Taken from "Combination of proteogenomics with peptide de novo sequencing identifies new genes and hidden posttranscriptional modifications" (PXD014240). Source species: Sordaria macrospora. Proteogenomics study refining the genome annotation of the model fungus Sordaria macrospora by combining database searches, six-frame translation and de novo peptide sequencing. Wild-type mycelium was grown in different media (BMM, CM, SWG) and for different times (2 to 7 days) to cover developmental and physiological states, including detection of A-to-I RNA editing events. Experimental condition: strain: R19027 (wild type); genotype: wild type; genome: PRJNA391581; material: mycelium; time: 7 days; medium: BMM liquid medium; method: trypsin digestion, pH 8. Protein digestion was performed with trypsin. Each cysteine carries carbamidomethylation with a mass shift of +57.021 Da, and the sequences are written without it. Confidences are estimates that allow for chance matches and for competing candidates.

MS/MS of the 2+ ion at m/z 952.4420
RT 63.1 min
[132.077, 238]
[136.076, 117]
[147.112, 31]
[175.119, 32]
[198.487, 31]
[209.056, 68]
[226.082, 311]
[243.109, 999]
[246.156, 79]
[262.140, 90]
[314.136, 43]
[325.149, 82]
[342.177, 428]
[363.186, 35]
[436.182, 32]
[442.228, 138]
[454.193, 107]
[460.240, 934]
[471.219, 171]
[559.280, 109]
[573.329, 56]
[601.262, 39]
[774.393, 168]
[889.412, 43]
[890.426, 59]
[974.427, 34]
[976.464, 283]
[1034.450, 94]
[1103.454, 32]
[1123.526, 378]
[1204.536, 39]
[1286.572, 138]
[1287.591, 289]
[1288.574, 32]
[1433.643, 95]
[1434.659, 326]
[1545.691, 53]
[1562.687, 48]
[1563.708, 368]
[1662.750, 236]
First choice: NQVEFYFSDSNLPTDK
How sure: firm, 99%
Calculated mass: 1902.8636 Da
Error: +3.1 ppm
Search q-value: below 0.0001
Protein: La domain-containing protein (SMACR_00921, A0A8S8ZVZ3)
Protein positions: 91-106
Protein's organism: Sordaria macrospora
Labelled peaks:
[132.077, 238] [unknown]
[136.076, 117] [imm(Y)]
[147.112, 31] [y(1)]
[175.119, 32] [unknown]
[198.487, 31] [unknown]
[209.056, 68] [unknown]
[226.082, 311] [b(2)-NH3]
[243.109, 999] [b(2)]
[246.156, 79] [unknown]
[262.140, 90] [y(2)]
[314.136, 43] [PTD internal]
[325.149, 82] [b(3)-NH3]
[342.177, 428] [b(3)]
[363.186, 35] [y(3)]
[436.182, 32] [unknown]
[442.228, 138] [y(4)-H2O]
[454.193, 107] [b(4)-NH3]
[460.240, 934] [y(4)]
[471.219, 171] [b(4)]
[559.280, 109] [unknown]
[573.329, 56] [y(5)]
[601.262, 39] [b(5)-NH3]
[774.393, 168] [y(7)]
[889.412, 43] [unknown]
[890.426, 59] [unknown]
[974.427, 34] [unknown]
[976.464, 283] [y(9)]
[1034.450, 94] [unknown]
[1103.454, 32] [unknown]
[1123.526, 378] [y(10)]
[1204.536, 39] [unknown]
[1286.572, 138] [y(11)]
[1287.591, 289] [unknown]
[1288.574, 32] [unknown]
[1433.643, 95] [y(12)]
[1434.659, 326] [unknown]
[1545.691, 53] [y(13)-NH3]
[1562.687, 48] [y(13)]
[1563.708, 368] [unknown]
[1662.750, 236] [unknown]